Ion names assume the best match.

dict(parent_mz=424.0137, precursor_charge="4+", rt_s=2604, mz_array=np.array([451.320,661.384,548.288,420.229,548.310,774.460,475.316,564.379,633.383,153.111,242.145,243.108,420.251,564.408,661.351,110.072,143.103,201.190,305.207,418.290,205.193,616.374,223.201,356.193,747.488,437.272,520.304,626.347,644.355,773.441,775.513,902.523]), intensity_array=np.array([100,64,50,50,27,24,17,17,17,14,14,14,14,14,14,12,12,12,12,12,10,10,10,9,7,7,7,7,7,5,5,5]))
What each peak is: 451.320 = y(1) | 564.408 = y(2) | 548.288 = b(2) | 661.384 = b(3) | 774.460 = b(4) | 902.523 = b(5) | 644.355 = b(3)-NH3 | 520.304 = a(2) | 633.383 = a(3) | 243.108 = QN internal | 356.193 = IQN internal
Best hit: (+304.21)-DQLIQNLLK(+304.21), high, 99%
Calculated monoisotopic mass: 1692.0395 Da
Matched intensity: 52%
Backbone bonds with an ion: 6 of 8
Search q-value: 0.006
Protein: L-lactate dehydrogenase (LDHA, A0ABI7YCM0)
Measured neutral mass: 1692.026 Da
Order not shown by the fragments: D1-Q2, N6-L7

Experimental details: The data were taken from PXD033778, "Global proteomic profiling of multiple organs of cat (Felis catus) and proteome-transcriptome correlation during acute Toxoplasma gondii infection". Biological source: Felis catus. Experimental condition: time: 7 days post-infection. The protease here was trypsin. Instrument of acquisition: TripleTOF 5600.